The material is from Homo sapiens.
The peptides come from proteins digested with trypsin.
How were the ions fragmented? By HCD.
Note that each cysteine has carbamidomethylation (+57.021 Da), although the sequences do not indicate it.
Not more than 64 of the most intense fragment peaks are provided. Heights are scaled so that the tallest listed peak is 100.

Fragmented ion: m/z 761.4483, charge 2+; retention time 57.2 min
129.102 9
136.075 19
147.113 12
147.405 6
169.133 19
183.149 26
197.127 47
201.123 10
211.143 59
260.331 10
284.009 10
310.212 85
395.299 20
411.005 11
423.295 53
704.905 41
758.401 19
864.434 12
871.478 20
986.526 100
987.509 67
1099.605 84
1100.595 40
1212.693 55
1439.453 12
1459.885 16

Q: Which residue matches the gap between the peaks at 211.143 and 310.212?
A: The gap comes to 99.069. The residue that fits is valine (V), residue mass 99.068.

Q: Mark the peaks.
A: 147.113 [y1 +K]; 758.401 [y6]; 871.478 [y7 +L]; 986.526 [y8 +N[Deamidated]]; 1099.605 [y9 +L]; 1212.693 [y10 +L]; 704.905 [y12^2+ +PV]; 211.143 [b2 +LP]; 310.212 [b3 +V]; 423.295 [b4 +L]; 129.102 [y1-H2O]; 183.149 [a2]; 395.299 [a4]; 169.133 [PV-CO internal]; 197.127 [PV internal]; 201.123 [LS internal]; 136.075 [immonium Y]

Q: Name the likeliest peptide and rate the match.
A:
1. LPVLLN[Deamidated]LSFTYLK	very high, 99%

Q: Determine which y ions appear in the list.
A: y1, y6, y7, y8, y9, y10 and y12.

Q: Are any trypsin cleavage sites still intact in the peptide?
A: Missed sites: 0.

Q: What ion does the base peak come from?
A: That peak, m/z 986.526, is y8: the last 8 residues (NLSFTYLK), charge 1+.

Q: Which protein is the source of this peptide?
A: Inactive peptidyl-prolyl cis-trans isomerase FKBP6 (FKBP6, O75344), residues 219 to 231.